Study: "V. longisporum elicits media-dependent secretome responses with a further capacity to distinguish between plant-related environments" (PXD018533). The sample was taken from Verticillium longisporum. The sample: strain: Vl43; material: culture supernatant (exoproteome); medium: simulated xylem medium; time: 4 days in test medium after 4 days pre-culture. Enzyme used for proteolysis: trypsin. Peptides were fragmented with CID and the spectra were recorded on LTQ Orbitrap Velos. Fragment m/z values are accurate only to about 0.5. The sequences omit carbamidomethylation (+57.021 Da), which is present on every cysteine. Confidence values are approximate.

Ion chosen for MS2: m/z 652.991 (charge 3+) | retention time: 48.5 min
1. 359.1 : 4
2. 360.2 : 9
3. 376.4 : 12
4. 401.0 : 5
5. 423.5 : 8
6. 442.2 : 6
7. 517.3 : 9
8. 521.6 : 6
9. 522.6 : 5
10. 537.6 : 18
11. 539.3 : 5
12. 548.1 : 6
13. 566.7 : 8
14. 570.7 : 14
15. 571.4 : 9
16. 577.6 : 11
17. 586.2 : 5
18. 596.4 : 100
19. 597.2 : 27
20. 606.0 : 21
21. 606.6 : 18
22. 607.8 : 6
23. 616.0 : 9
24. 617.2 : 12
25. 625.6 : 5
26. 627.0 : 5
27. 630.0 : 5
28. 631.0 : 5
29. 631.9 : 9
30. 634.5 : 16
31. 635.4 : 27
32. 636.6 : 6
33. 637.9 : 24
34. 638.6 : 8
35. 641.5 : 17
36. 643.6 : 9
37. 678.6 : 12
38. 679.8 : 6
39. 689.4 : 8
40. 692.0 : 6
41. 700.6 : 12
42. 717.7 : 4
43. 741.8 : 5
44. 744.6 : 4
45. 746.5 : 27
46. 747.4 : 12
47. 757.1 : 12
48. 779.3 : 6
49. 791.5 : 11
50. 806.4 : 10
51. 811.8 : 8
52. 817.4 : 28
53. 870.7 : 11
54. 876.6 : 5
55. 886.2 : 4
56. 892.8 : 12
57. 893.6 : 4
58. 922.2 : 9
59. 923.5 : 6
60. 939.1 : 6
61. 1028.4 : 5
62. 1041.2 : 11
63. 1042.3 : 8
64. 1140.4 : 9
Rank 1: TADISYLGGYVAGDVVNDK (90%)
PTMs: none
Formula: C86H133N21O31
Theoretical neutral mass: 1955.9476 Da
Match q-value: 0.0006
Observed mass: 1955.951 Da
Order taken from the database: T1-V11, D14-V16, N17-K19
Explained peaks:
1. 359.1 : 4 [none]
2. 360.2 : 9 [none]
3. 376.4 : 12 [y3]
4. 401.0 : 5 [none]
5. 423.5 : 8 [none]
6. 442.2 : 6 [none]
7. 517.3 : 9 [none]
8. 521.6 : 6 [none]
9. 522.6 : 5 [none]
10. 537.6 : 18 [none]
11. 539.3 : 5 [none]
12. 548.1 : 6 [none]
13. 566.7 : 8 [none]
14. 570.7 : 14 [none]
15. 571.4 : 9 [none]
16. 577.6 : 11 [none]
17. 586.2 : 5 [none]
18. 596.4 : 100 [none]
19. 597.2 : 27 [none]
20. 606.0 : 21 [none]
21. 606.6 : 18 [b12^2]
22. 607.8 : 6 [none]
23. 616.0 : 9 [none]
24. 617.2 : 12 [none]
25. 625.6 : 5 [none]
26. 627.0 : 5 [none]
27. 630.0 : 5 [none]
28. 631.0 : 5 [none]
29. 631.9 : 9 [none]
30. 634.5 : 16 [none]
31. 635.4 : 27 [none]
32. 636.6 : 6 [none]
33. 637.9 : 24 [none]
34. 638.6 : 8 [none]
35. 641.5 : 17 [none]
36. 643.6 : 9 [none]
37. 678.6 : 12 [none]
38. 679.8 : 6 [none]
39. 689.4 : 8 [y6]
40. 692.0 : 6 [none]
41. 700.6 : 12 [none]
42. 717.7 : 4 [none]
43. 741.8 : 5 [none]
44. 744.6 : 4 [none]
45. 746.5 : 27 [y7]
46. 747.4 : 12 [y7 M+1]
47. 757.1 : 12 [none]
48. 779.3 : 6 [none]
49. 791.5 : 11 [b16^2]
50. 806.4 : 10 [none]
51. 811.8 : 8 [none]
52. 817.4 : 28 [y8]
53. 870.7 : 11 [none]
54. 876.6 : 5 [none]
55. 886.2 : 4 [none]
56. 892.8 : 12 [none]
57. 893.6 : 4 [none]
58. 922.2 : 9 [none]
59. 923.5 : 6 [none]
60. 939.1 : 6 [none]
61. 1028.4 : 5 [none]
62. 1041.2 : 11 [none]
63. 1042.3 : 8 [none]
64. 1140.4 : 9 [b11]